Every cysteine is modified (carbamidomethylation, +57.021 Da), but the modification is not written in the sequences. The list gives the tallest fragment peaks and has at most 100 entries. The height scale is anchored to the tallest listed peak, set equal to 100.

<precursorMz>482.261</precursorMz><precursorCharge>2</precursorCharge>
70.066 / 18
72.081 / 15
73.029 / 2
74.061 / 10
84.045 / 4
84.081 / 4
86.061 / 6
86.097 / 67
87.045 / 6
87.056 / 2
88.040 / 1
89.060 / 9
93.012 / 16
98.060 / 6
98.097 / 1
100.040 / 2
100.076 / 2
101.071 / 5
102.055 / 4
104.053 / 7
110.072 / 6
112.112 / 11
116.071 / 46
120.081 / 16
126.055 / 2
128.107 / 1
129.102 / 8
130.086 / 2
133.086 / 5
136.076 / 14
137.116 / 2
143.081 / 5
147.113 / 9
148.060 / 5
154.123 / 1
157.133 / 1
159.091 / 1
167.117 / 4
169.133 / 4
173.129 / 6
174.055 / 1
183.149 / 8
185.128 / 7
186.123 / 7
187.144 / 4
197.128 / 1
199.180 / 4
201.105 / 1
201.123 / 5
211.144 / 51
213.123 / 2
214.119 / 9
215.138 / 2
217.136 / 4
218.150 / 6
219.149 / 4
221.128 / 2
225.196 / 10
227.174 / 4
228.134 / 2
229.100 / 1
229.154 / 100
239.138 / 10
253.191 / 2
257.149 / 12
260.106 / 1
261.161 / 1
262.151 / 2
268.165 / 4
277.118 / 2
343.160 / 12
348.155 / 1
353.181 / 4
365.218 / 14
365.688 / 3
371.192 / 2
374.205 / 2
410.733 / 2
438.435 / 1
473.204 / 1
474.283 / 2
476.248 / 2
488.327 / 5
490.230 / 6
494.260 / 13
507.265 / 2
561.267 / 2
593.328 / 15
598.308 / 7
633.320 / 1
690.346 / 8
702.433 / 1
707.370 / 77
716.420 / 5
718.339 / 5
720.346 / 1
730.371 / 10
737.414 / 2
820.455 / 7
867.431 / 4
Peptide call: (+42.01)-TINVEFAK
Est. probability: 99%
Theoretical neutral mass: 962.5073 Da; Explained intensity: 61%; Bonds covered: 7 of 7; Observed mass: 962.507 Da; Order taken from the database: none
Peaks accounted for: {"72.081": "immonium V", "74.061": "immonium T", "84.045": "immonium E-H2O", "84.081": "immonium K-NH3", "86.097": "immonium L/I", "87.056": "immonium N", "102.055": "immonium E", "116.071": "a1", "120.081": "immonium F", "129.102": "y1-H2O", "130.086": "y1-NH3", "147.113": "y1", "186.123": "NV-CO internal", "201.123": "y2-NH3", "214.119": "NV internal", "218.150": "y2", "228.134": "IN internal", "229.154": "a2", "239.138": "b2-H2O", "257.149": "b2", "277.118": "EF internal", "343.160": "NVE internal", "348.155": "EFA internal", "353.181": "b3-H2O", "365.218": "y3", "371.192": "b3", "410.733": "y7²⁺", "476.248": "y4-H2O", "490.230": "NVEF internal", "494.260": "y4", "593.328": "y5", "690.346": "y6-NH3", "707.370": "y6", "820.455": "y7"}

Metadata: The sample is from Homo sapiens. Protein digestion was performed with trypsin. Dissociation method: HCD.